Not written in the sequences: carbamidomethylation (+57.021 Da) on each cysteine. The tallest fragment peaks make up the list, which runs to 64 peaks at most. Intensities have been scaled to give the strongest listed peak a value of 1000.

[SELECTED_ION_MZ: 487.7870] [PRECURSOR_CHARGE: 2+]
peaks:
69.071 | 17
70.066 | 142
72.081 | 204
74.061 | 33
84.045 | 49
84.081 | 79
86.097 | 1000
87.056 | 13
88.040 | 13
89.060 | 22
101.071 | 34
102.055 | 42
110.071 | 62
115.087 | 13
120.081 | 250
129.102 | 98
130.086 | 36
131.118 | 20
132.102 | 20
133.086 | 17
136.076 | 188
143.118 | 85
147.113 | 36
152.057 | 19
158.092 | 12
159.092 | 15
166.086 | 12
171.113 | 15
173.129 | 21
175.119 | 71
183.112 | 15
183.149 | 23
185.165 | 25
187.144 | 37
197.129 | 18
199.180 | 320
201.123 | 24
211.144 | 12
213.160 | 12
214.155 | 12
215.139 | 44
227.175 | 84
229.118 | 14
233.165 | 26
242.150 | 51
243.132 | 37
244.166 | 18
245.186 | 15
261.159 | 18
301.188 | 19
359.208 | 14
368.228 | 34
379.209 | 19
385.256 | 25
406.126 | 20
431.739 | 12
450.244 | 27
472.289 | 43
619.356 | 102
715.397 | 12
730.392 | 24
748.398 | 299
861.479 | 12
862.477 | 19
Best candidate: LIEFSPLR, probability 99%
Bond coverage: 6 of 7; From protein: N-acetylgalactosamine kinase (Galk2, Q68FH4); Residues: 204-211; Organism: Mus musculus; Precursor neutral mass: 973.559 Da
Peak labels: 70.07 is immonium P; 84.05 is immonium E-H2O; 86.10 is immonium L/I; 102.06 is immonium E; 120.08 is immonium F; 158.09 is y1-NH3; 175.12 is y1; 183.15 is int PL-CO; 199.18 is a2; 211.14 is int PL; 215.14 is int IE-CO; 227.18 is b2; 243.13 is int IE; 368.23 is y3-NH3; 385.26 is y3; 472.29 is y4; 619.36 is y5; 730.39 is y6-H2O; 748.40 is y6; 861.48 is y7

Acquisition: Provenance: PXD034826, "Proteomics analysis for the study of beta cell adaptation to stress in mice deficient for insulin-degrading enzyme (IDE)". The sample is from Mus musculus. Recorded for this sample: strain: NOD; material: pancreatic islets. Digestion was done with trypsin. Acquisition instrument: timsTOF. Fragment m/z values are singly charged equivalents where a charge could be assigned, and as recorded otherwise.